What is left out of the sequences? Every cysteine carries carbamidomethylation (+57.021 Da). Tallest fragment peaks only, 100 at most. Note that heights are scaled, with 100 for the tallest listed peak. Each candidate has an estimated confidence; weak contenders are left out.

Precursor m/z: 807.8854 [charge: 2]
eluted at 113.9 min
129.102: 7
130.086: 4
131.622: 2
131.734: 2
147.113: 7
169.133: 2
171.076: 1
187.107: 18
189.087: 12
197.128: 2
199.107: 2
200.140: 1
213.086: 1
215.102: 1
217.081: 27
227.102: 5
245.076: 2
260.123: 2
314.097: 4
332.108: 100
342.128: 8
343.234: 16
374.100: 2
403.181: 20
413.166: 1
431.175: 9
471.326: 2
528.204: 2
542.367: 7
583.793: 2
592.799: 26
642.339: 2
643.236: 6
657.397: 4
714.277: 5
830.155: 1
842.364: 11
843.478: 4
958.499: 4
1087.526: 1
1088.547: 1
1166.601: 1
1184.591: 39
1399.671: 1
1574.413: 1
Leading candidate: SEDVPEDWDAKPVK [confident]
Formula: C71H107N17O26 | Theoretical neutral mass: 1613.7573 Da | Error: -0.7 ppm | Share of listed intensity explained: 93% | Bonds covered: 11 of 13 | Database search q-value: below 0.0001 | Neutral mass: 1613.756 Da
Annotated peaks:
| m/z | ion |
|---|---|
| 332.108 | b3 |
| 1184.591 | y10 |
| 217.081 | b2 |
| 592.799 | y10^2+ |
| 403.181 | a4 |
| 187.107 | int DV-28 |
| 343.234 | y3 |
| 189.087 | a2 |
| 431.175 | b4 |
| 342.128 | int PED |
| 147.113 | y1 |
| 542.367 | y5 |
| 129.102 | y1-18 |
| 643.236 | int PEDWD |
| 714.277 | int PEDWDA |
| 227.102 | int PE |
| 843.478 | y7 |
| 130.086 | y1-17 |
| 314.097 | b3-18 |
| 958.499 | y8 |
| 657.397 | y6 |
| 245.076 | int ED |
| 199.107 | int PE-28 |
| 583.793 | y10-18^2+ |
| 471.326 | y4 |
| 528.204 | int PEDW |
| 197.128 | int VP |
| 642.339 | y11^2+ |
| 169.133 | int VP-28 |
| 215.102 | int DV |
| 200.140 | int AK |
| 1087.526 | y9 |
| 1166.601 | y10-18 |
| 413.166 | b4-18 |

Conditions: The sample was taken from Trichoplax sp. H2. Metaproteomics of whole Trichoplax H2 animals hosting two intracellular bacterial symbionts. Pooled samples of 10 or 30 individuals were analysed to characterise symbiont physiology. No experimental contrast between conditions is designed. Sample details: material: whole animals. The proteins underwent trypsin digestion. How were the spectra acquired? On Q Exactive, using HCD.